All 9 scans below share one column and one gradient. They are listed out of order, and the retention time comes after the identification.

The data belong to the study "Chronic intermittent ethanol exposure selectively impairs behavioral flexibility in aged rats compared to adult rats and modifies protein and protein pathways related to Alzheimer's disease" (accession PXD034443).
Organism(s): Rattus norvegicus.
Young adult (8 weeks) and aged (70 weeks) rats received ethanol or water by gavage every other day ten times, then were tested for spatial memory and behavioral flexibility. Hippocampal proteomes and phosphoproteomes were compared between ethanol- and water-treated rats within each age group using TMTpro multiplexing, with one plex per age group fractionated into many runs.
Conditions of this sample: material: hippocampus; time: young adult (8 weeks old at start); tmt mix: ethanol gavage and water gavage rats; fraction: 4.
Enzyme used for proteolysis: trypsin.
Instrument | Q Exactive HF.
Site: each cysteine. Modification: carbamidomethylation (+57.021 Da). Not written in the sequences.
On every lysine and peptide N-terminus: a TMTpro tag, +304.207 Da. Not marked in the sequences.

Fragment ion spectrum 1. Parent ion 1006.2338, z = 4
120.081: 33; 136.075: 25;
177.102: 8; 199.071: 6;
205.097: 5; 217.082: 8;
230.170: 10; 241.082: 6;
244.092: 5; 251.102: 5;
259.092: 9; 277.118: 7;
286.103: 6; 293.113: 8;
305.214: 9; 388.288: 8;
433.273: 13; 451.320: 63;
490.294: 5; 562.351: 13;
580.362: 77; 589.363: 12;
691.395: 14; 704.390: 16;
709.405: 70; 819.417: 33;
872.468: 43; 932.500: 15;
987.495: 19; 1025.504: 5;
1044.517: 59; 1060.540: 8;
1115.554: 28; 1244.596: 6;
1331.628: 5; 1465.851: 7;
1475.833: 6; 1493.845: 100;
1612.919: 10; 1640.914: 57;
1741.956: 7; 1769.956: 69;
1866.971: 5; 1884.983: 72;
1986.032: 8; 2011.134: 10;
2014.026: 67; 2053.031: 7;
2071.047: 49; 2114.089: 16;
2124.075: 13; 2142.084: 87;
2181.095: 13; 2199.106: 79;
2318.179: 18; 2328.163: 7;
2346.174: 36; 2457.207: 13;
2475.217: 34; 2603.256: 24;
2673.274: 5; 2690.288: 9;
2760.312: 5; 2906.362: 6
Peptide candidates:
1) QGVDDIEKFEDEGAGFEESSEAGDYEEK (confidence 99%)
Peak annotations: 120.081 [immonium F], 136.075 [immonium Y], 177.102 [int. GF-CO], 199.071 [int. ES-H2O], 205.097 [int. GF], 217.082 [int. ES], 241.082 [int. EE-H2O], 244.092 [int. AGD], 259.092 [int. EE], 277.118 [int. FE], 293.113 [int. YE], 305.214 [whole tag], 433.273 [b1], 451.320 [y1], 490.294 [b2], 562.351 [y2-H2O], 580.362 [y2], 589.363 [b3], 691.395 [y3-H2O], 704.390 [b4], 709.405 [y3], 819.417 [b5], 872.468 [y4], 932.500 [b6], 987.495 [y5], 1044.517 [y6], 1115.554 [y7], 1244.596 [y8], 1331.628 [y9], 1465.851 [a8], 1475.833 [b8-H2O], 1493.845 [b8], 1612.919 [a9], 1640.914 [b9], 1741.956 [a10], 1769.956 [b10], 1866.971 [b11-H2O], 1884.983 [b11], 1986.032 [a12], 2014.026 [b12], 2053.031 [b13-H2O], 2071.047 [b13], 2114.089 [a14], 2124.075 [b14-H2O], 2142.084 [b14], 2181.095 [b15-H2O], 2199.106 [b15], 2318.179 [a16], 2328.163 [b16-H2O], 2346.174 [b16], 2457.207 [b17-H2O], 2475.217 [b17], 2673.274 [b19-H2O], 2760.312 [b20-H2O]
tR = 87.6 min

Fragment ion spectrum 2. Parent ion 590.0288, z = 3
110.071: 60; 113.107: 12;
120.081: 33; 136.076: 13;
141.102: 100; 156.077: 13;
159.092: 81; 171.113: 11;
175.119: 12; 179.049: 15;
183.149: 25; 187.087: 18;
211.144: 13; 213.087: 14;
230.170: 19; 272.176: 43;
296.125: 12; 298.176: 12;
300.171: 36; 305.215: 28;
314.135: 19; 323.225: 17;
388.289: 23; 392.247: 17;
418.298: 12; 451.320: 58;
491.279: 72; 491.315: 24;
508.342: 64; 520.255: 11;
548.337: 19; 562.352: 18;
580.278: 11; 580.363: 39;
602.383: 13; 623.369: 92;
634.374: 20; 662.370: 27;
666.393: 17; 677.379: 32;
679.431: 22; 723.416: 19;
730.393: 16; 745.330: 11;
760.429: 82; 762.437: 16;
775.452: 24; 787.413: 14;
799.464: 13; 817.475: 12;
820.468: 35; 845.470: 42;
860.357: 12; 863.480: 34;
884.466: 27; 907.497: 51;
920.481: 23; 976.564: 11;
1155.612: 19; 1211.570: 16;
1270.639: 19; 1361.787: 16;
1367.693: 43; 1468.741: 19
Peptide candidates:
1) LSEQTLLVEK (confidence 99%)
Peak annotations: 305.215 [whole tag], 418.298 [b1], 451.320 [y1], 562.352 [y2-H2O], 580.363 [y2], 623.369 [y8-H2O^2+], 634.374 [b3], 679.431 [y3], 762.437 [b4], 845.470 [b5-H2O], 863.480 [b5], 976.564 [b6]
tR = 83.7 min

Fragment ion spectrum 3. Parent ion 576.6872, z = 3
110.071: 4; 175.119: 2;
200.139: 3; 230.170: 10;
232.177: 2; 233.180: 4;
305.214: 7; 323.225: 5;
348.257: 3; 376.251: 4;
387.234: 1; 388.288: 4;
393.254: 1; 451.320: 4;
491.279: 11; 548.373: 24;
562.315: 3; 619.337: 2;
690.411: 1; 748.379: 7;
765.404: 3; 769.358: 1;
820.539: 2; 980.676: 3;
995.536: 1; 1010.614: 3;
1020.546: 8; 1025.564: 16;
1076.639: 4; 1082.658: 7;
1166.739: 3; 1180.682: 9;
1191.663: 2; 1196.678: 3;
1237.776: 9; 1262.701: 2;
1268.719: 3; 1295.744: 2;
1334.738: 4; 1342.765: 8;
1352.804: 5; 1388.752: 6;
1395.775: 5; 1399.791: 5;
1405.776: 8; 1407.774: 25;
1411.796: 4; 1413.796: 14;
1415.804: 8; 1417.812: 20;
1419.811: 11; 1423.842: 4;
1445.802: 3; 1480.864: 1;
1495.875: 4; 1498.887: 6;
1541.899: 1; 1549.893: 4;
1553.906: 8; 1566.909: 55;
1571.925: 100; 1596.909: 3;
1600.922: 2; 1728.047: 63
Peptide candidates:
1) ADAGEKPK (confidence 99%)
Peak annotations: 305.214 [whole tag], 348.257 [a1], 376.251 [b1], 451.320 [y1], 491.279 [b2], 548.373 [y2], 562.315 [b3], 619.337 [b4], 748.379 [b5], 980.676 [y3], 1166.739 [y5], 1180.682 [b6], 1237.776 [y6], 1352.804 [y7], 1728.047 [prec]
tR = 36.0 min

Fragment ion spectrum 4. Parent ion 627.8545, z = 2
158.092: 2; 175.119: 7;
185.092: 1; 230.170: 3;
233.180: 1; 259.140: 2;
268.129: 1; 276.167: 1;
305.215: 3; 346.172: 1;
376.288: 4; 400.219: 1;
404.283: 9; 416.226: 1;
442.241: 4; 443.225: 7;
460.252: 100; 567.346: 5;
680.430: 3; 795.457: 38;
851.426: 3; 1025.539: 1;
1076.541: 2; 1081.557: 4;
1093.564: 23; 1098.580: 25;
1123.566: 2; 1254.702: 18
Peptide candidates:
1) VYLDPSTR (confidence 99%)
Peak annotations: 158.092 [y1-NH3], 175.119 [y1], 185.092 [int. PS], 259.140 [y2-NH3], 276.167 [y2], 305.215 [whole tag], 346.172 [y3-NH3], 376.288 [a1], 404.283 [b1], 442.241 [y4-H2O], 443.225 [y4-NH3], 460.252 [y4], 567.346 [b2], 680.430 [b3], 795.457 [b4], 851.426 [y7], 1254.702 [prec]
tR = 58.8 min

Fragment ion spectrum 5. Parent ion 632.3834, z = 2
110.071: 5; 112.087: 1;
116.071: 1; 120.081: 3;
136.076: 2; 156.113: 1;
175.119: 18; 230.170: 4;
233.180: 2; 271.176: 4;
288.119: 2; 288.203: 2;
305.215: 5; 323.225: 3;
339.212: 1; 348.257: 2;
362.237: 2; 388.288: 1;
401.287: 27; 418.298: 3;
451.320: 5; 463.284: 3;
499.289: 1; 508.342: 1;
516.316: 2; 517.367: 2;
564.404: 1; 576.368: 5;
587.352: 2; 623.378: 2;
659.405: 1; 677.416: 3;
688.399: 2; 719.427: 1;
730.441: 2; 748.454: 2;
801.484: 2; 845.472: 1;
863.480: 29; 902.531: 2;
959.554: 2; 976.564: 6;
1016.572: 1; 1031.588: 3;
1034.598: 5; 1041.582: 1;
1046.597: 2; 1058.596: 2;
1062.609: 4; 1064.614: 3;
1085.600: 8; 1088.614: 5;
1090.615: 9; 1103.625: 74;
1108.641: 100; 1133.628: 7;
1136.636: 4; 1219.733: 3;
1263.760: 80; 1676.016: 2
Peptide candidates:
1) GTLTADILR (confidence 99%)
Peak annotations: 112.087 [immonium R-NH3], 175.119 [y1], 271.176 [y2-NH3], 288.119 [int. TAD], 288.203 [y2], 305.215 [whole tag], 362.237 [b1], 401.287 [y3], 463.284 [b2], 499.289 [y4-NH3], 516.316 [y4], 576.368 [b3], 587.352 [y5], 623.378 [prec-H2O^2+], 659.405 [b4-H2O], 677.416 [b4], 688.399 [y6], 730.441 [b5-H2O], 748.454 [b5], 801.484 [y7], 845.472 [b6-H2O], 863.480 [b6], 902.531 [y8], 976.564 [b7], 1263.760 [prec]
tR = 75.5 min

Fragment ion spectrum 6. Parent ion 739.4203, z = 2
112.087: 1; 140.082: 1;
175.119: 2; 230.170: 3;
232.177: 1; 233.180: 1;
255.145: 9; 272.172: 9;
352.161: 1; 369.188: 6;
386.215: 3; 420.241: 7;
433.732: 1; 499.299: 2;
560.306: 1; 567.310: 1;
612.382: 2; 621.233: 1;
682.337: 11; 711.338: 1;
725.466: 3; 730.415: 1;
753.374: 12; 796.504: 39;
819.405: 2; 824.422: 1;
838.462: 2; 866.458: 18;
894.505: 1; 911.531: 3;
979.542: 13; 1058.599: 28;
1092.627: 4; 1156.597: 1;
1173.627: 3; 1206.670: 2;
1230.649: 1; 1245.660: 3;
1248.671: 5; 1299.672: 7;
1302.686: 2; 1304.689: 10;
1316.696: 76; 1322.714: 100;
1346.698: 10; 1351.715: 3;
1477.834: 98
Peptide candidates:
1) DFDALLINPR (confidence 99%)
Peak annotations: 112.087 [immonium R-NH3], 175.119 [y1], 255.145 [y2-NH3], 272.172 [y2], 369.188 [y3-NH3], 386.215 [y3], 420.241 [b1], 499.299 [y4], 567.310 [b2], 612.382 [y5], 682.337 [b3], 725.466 [y6], 730.415 [prec-H2O^2+], 753.374 [b4], 796.504 [y7], 838.462 [a5], 866.458 [b5], 894.505 [y8-NH3], 911.531 [y8], 979.542 [b6], 1058.599 [y9], 1092.627 [b7], 1206.670 [b8], 1477.834 [prec]
tR = 92.3 min

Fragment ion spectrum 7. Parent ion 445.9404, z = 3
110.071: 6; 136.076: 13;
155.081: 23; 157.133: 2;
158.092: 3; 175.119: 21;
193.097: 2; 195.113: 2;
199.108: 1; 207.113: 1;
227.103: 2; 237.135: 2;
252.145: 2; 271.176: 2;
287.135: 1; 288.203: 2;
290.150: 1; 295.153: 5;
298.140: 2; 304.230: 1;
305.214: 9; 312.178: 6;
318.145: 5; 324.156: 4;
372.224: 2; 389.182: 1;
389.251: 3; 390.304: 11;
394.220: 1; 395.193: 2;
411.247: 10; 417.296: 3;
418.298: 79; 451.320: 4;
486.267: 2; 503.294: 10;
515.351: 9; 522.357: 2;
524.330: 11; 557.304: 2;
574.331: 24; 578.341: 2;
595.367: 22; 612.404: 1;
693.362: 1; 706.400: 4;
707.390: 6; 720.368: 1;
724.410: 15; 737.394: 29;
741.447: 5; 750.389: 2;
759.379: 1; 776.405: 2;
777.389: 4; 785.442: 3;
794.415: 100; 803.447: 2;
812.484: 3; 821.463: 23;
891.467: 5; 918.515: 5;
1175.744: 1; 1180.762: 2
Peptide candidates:
1) LPPEALVHR (confidence 99%)
Peak annotations: 110.071 [immonium H], 158.092 [y1-NH3], 175.119 [y1], 195.113 [int. PP], 199.108 [int. PE-CO], 227.103 [int. PE], 237.135 [int. VH], 295.153 [y2-NH3], 298.140 [int. PEA], 305.214 [whole tag], 312.178 [y2], 324.156 [int. PPE], 390.304 [a1], 394.220 [y3-NH3], 395.193 [int. PPEA], 411.247 [y3], 418.298 [b1], 515.351 [b2], 524.330 [y4], 578.341 [y5-NH3], 595.367 [y5], 612.404 [b3], 706.400 [y6-H2O], 707.390 [y6-NH3], 724.410 [y6], 741.447 [b4], 803.447 [y7-H2O], 812.484 [b5], 821.463 [y7], 918.515 [y8]
tR = 57.1 min

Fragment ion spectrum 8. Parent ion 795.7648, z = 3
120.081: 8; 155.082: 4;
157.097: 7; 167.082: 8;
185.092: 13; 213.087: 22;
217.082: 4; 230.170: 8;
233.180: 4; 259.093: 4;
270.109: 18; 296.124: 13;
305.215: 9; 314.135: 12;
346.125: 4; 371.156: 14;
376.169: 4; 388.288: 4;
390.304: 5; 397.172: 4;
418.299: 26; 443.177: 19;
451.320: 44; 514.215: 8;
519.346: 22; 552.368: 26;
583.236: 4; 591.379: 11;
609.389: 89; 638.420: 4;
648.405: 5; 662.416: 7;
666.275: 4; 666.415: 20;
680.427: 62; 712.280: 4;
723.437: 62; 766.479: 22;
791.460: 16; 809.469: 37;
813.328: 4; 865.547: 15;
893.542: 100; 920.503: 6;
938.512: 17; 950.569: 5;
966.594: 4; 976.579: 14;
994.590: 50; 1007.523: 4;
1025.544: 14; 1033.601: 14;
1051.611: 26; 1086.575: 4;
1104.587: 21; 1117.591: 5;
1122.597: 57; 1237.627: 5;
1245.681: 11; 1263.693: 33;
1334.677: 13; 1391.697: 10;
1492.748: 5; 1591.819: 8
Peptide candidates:
1) LTFGAVTGPDPSEEAGTK (confidence 99%)
Peak annotations: 120.081 [immonium F], 155.082 [int. GP], 157.097 [int. PS-CO], 167.082 [int. PS-H2O], 185.092 [int. PS], 213.087 [int. PD], 217.082 [int. SE], 259.093 [int. EE], 270.109 [int. GPD], 296.124 [int. PSE-H2O], 305.215 [whole tag], 314.135 [int. PSE], 346.125 [int. SEE], 371.156 [int. TGPD], 390.304 [a1], 397.172 [int. PDPS], 418.299 [b1], 443.177 [int. PSEE], 451.320 [y1], 514.215 [int. PSEEA], 519.346 [b2], 552.368 [y2], 591.379 [y3-H2O], 609.389 [y3], 638.420 [a3], 648.405 [b3-H2O], 662.416 [y4-H2O], 666.415 [b3], 680.427 [y4], 723.437 [b4], 791.460 [y5-H2O], 809.469 [y5], 865.547 [a6], 893.542 [b6], 920.503 [y6-H2O], 938.512 [y6], 966.594 [a7], 976.579 [b7-H2O], 994.590 [b7], 1025.544 [y7], 1033.601 [b8-H2O], 1051.611 [b8], 1104.587 [y8-H2O], 1122.597 [y8], 1237.627 [y9], 1245.681 [b10-H2O], 1263.693 [b10], 1334.677 [y10], 1391.697 [y11], 1492.748 [y12], 1591.819 [y13]
tR = 85.9 min

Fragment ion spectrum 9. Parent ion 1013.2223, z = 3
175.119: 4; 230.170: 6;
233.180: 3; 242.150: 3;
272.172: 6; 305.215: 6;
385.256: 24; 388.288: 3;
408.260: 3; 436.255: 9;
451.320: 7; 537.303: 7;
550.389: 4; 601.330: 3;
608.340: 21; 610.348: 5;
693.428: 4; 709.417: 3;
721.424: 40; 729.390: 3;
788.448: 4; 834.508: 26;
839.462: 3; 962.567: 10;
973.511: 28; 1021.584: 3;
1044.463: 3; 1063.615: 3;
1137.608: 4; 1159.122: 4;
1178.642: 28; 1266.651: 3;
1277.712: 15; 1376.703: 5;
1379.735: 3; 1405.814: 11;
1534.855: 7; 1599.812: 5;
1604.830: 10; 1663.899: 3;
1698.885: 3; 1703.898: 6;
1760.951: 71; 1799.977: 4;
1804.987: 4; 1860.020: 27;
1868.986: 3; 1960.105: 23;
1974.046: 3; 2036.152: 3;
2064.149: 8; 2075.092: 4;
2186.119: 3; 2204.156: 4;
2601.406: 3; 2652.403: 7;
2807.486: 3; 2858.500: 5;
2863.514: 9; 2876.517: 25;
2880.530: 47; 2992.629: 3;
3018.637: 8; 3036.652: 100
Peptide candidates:
1) MTAILQTDVPEEKPFQTDLPR (confidence 99%)
Peak annotations: 175.119 [y1], 242.150 [int. LQ], 272.172 [y2], 305.215 [whole tag], 385.256 [y3], 408.260 [a1], 436.255 [b1], 537.303 [b2], 601.330 [y5], 608.340 [b3], 693.428 [a4], 721.424 [b4], 729.390 [y6], 788.448 [int. PEEK], 834.508 [b5], 962.567 [b6], 973.511 [y8], 1063.615 [b7], 1159.122 [y17^2+], 1178.642 [b8], 1277.712 [b9], 1405.814 [y9], 1534.855 [y10], 1663.899 [y11], 1760.951 [y12], 1860.020 [y13], 2204.156 [y16]
tR = 92.9 min